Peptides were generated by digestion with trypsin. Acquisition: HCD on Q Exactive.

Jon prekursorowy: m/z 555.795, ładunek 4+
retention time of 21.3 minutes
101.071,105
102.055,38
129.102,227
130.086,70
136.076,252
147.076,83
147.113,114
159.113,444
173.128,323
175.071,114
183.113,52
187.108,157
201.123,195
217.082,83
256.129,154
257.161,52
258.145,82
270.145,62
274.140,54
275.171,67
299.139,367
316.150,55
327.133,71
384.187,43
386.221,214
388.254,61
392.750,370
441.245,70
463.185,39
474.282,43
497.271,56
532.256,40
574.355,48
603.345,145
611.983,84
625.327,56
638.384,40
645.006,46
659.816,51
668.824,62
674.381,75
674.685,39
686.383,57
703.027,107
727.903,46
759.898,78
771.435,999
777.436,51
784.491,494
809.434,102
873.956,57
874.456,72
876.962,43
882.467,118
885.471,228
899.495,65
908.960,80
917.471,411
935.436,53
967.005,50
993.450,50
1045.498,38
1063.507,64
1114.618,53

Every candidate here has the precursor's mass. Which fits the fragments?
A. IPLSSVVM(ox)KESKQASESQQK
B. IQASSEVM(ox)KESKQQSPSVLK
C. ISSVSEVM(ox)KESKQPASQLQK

ISSVSEVM(ox)KESKQPASQLQK, candidate C. The b and y ion matches total 3 for A, 2 for B and 19 for C.

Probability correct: 0.99
Fragment annotation: {"imm Q": 101.071, "imm E": 102.055, "y1-H2O": 129.102, "y1-NH3": 130.086, "int. SS-CO": 147.076, "y1": 147.113, "int. SV-CO": 159.113, "a2": 173.128, "int. SS": 175.071, "b2-H2O": 183.113, "int. SV": 187.108, "b2": 201.123, "int. SE": 217.082, "int. PAS": 256.129, "y2-H2O": 257.161, "y2-NH3": 258.145, "b3-H2O": 270.145, "int. SSV": 274.140, "y2": 275.171, "int. VSE": 316.150, "int. QPAS": 384.187, "y7++": 386.221, "y3": 388.254, "y8-H2O++": 441.245, "int. SEVM(ox)": 463.185, "int. PASQL": 497.271, "y5": 603.345, "y16+++": 611.983, "int. PASQLQ": 625.327, "y17+++": 645.006, "y6": 674.381, "y12++": 686.383, "y19+++": 703.027, "y13-CH4SO++": 727.903, "y13++": 759.898, "y7": 771.435, "y14-CH4SO++": 777.436, "y14++": 809.434, "y15++": 873.956, "y15++ M+1": 874.456, "y8-NH3": 882.467, "y16-CH4SO++": 885.471, "y8": 899.495, "y16-NH3++": 908.960, "y16++": 917.471, "y17++": 967.005, "y10": 1114.618}